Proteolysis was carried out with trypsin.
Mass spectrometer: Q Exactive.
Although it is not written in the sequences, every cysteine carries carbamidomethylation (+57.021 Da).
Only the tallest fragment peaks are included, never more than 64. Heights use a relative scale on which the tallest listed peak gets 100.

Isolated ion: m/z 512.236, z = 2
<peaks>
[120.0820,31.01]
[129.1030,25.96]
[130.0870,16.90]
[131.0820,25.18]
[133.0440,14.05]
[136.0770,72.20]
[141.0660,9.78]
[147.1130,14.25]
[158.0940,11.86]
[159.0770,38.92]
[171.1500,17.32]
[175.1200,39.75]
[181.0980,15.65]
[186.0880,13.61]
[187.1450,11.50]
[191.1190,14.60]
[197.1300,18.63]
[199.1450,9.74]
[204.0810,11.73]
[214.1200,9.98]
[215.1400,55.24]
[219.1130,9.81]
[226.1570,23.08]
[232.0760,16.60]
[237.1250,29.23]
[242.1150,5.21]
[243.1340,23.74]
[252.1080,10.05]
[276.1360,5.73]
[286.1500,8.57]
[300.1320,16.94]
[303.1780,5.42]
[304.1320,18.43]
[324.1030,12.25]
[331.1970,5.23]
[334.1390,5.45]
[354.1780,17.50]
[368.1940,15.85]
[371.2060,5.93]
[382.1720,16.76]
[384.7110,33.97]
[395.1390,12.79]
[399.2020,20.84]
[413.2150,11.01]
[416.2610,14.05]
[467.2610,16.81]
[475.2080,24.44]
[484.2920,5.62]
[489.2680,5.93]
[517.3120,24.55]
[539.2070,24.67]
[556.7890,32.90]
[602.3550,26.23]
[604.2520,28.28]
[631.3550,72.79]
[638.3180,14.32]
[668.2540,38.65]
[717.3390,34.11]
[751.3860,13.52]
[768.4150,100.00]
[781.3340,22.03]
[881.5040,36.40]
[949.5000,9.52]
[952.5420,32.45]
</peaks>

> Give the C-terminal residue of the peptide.
Arginine (R)

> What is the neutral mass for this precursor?
Neutral mass: 1022.457 Da; formula: (m/z − 1.00728) × 2.

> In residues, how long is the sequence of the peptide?
The peptide is 8 residues long.

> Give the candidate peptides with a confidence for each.
ELLECM(ox)GR
Assignment confidence: high, 99%

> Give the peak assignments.
175.1200 y1, 539.2070 y4, 668.2540 y5, 781.3340 y6, 243.1340 b2, 158.0940 y1-NH3, 475.2080 y4-CH4SO, 604.2520 y5-CH4SO, 717.3390 y6-CH4SO, 215.1400 a2, 133.0440 imm(C(cam))

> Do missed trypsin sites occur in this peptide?
No missed cleavages.

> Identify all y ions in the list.
y1, y4, y5 and y6.